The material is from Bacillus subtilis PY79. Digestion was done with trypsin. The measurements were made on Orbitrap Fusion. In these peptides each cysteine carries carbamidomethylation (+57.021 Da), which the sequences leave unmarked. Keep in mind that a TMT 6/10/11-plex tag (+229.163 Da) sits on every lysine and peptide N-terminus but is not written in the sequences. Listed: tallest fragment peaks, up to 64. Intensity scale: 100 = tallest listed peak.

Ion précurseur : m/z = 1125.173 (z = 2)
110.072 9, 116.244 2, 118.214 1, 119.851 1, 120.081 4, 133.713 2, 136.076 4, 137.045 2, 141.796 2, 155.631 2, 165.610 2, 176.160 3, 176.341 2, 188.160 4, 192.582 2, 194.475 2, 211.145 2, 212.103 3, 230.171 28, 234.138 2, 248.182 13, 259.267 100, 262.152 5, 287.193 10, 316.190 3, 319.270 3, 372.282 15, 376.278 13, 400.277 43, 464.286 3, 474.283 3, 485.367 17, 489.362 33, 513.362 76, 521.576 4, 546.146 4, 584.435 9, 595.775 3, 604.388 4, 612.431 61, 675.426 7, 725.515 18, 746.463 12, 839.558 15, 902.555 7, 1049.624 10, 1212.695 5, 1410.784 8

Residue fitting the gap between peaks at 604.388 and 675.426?
Gap: 71.038 | Match: alanine (A) | Residue mass: 71.037

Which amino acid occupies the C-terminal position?
Lysine (K)

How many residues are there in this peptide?
17 residues in total.

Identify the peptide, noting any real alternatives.
GLLVINPTYFGVAADLK
Assignment confidence: almost certain

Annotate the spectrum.
b3 513.362, b4 612.431, b2 400.277, y2 489.362, tag ion 230.171, b5 725.515, a3 485.367, a2 372.282, b6 839.558, y1 376.278, y5 746.463, y8 1049.624, b1 287.193, a4 584.435, y11 1410.784, y7 902.555, y4 675.426, y9 1212.695, Imm-Y 136.076, y3 604.388, Imm-F 120.081, int NP 212.103

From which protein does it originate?
Arginine decarboxylase (speA, P21885), residues 163 to 179.

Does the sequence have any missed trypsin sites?
There are none.

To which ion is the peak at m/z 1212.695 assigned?
Ion y9 is the peak at m/z 1212.695: the last 9 residues (YFGVAADLK), charge 1+.